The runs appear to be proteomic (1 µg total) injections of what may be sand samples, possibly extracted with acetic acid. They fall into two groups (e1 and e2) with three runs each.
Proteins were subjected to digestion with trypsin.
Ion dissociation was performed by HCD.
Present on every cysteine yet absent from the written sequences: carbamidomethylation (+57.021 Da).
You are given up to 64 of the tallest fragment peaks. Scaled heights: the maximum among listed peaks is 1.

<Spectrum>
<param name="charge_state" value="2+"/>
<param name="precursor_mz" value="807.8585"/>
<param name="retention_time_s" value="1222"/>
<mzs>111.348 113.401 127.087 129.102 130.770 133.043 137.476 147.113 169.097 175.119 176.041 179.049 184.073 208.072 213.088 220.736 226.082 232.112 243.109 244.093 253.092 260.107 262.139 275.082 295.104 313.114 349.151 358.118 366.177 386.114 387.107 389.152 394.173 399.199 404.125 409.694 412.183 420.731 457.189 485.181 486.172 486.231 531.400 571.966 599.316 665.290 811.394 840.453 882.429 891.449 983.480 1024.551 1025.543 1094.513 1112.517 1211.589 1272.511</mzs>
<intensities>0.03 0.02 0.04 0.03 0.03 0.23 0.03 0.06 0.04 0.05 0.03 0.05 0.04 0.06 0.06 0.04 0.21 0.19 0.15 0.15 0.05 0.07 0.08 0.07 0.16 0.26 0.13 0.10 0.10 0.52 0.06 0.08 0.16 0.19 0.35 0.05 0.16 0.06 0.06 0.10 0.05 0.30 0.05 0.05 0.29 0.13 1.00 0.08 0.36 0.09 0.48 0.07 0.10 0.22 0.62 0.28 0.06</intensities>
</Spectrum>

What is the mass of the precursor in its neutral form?
Using (m/z − 1.00728) × 2, the mass is 1613.702 Da.

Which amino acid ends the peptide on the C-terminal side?
Lysine, symbol K.

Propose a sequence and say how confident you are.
{"ENCVETAPDLSHDK": "99%"}

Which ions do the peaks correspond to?
y1-H2O at 129.102, imm. C(cam) at 133.043, y1 at 147.113, int. AP at 169.097, int. PD at 213.088, b2-H2O at 226.082, int. CV-CO at 232.112, b2 at 244.093, int. HD at 253.092, int. CV at 260.107, y2 at 262.139, int. NC at 275.082, b3-H2O at 386.114, int. CVE at 389.152, y3 at 399.199, b3 at 404.125, b4-H2O at 485.181, y4 at 486.231, y5 at 599.316, int. PDLSHD at 665.290, y7 at 811.394, y8 at 882.429, y9 at 983.480, y10-H2O at 1094.513, y10 at 1112.517, y11 at 1211.589

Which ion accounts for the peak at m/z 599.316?
That peak, m/z 599.316, is y5: the last 5 residues (LSHDK), charge 1+.

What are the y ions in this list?
y1, y2, y3, y4, y5, y7, y8, y9, y10 and y11.

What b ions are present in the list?
b2 and b3.

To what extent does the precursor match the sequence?
A theoretical m/z of 807.8569 puts the error at +2.0 ppm.